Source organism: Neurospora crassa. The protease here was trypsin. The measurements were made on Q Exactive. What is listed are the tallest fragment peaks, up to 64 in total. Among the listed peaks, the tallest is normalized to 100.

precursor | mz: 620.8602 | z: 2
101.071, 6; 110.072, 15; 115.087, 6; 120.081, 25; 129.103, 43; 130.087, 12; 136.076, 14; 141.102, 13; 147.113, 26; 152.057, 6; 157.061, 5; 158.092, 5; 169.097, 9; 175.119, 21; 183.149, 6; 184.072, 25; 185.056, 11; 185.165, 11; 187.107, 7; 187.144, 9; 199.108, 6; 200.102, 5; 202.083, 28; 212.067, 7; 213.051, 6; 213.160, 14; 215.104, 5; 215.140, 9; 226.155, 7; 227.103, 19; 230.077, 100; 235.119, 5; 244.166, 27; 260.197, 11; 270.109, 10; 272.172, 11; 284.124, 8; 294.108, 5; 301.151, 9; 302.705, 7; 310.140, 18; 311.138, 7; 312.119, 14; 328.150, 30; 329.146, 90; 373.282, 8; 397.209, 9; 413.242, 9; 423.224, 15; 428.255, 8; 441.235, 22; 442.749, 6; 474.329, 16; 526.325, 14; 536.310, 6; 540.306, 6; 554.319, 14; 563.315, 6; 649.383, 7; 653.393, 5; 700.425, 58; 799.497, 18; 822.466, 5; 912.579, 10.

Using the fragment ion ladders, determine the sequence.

The neutral mass is 1239.706 Da for the 2+ precursor at m/z 620.8602.

y series, C-terminal end first, starting from the mass of water plus a proton (19.018):
y1 147.113: +128.095 = K
y2 260.197: +113.084 = L/I
y3 373.282: +113.085 = L/I
y4 474.329: +101.047 = T
y6 700.425: +226.096 = a gap that could be E + P
y7 799.497: +99.072 = V
y8 912.579: +113.082 = L/I
Intact peptide (MH+) less the final y ion: 328.13 = a gap (residues unknown)

The b ions, taken from the N-terminus, build up from a proton (1.007):
b2 230.077: +229.070 = a gap that could be D + N
b3 329.146: +99.069 = V

Sequence with mass gaps: <229.070>VLV<226.096>TLLK. Read L as L or I.

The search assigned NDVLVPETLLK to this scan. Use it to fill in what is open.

ND accounts for the 229.070 gap (calc. 229.070).
PE accounts for the 226.096 gap (calc. 226.095).
Calculated mass 1239.707 Da; observed 1239.706 Da.

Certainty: very high
Explained peaks:
mz,ion
230.077,b2
329.146,b3
700.425,y6
129.103,y1-H2O
328.150,int. PET
202.083,a2
147.113,y1
441.235,int. PETL
227.103,int. PE
310.140,int. PET-H2O
799.497,y7
474.329,y4
554.319,int. PETLL
312.119,b3-NH3
213.160,int. VL
130.087,y1-NH3
185.165,int. VL-CO
260.197,y2
912.579,y8
187.144,int. TL-CO
301.151,a3
215.140,int. TL
373.282,y3
212.067,b2-H2O
311.138,b3-H2O
187.107,int. DV-CO
213.051,b2-NH3
199.108,int. PE-CO
215.104,int. DV